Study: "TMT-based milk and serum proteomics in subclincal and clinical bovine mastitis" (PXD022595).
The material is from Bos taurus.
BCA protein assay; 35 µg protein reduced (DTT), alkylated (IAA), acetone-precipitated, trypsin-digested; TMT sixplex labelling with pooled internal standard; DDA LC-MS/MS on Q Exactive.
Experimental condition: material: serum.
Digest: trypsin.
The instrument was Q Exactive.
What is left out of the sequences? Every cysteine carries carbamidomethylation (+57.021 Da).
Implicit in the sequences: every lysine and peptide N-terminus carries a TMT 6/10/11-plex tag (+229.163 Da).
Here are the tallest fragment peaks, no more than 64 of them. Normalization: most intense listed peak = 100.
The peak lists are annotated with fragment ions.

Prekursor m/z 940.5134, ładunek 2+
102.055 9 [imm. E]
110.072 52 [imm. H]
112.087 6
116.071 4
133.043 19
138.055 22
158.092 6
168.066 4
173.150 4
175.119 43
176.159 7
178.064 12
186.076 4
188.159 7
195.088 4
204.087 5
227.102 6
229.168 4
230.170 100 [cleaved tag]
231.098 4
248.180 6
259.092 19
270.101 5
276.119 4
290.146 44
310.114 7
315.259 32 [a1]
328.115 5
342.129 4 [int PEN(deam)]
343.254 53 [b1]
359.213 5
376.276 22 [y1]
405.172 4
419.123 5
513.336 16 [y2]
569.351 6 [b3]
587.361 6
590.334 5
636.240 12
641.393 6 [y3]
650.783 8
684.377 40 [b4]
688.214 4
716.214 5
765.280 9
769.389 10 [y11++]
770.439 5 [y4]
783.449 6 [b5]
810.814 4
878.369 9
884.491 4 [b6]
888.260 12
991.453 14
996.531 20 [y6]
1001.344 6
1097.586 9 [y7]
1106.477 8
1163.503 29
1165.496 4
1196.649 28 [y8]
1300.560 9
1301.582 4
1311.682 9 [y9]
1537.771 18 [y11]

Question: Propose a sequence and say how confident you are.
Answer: LPEN(deam)VTPEEQHK (99%)

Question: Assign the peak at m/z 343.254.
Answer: The ion observed at m/z 343.254 is b1. It represents the first residue (L), charge 1+.

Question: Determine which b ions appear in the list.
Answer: b1, b3, b4, b5 and b6.

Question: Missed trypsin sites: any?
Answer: Missed sites: 0.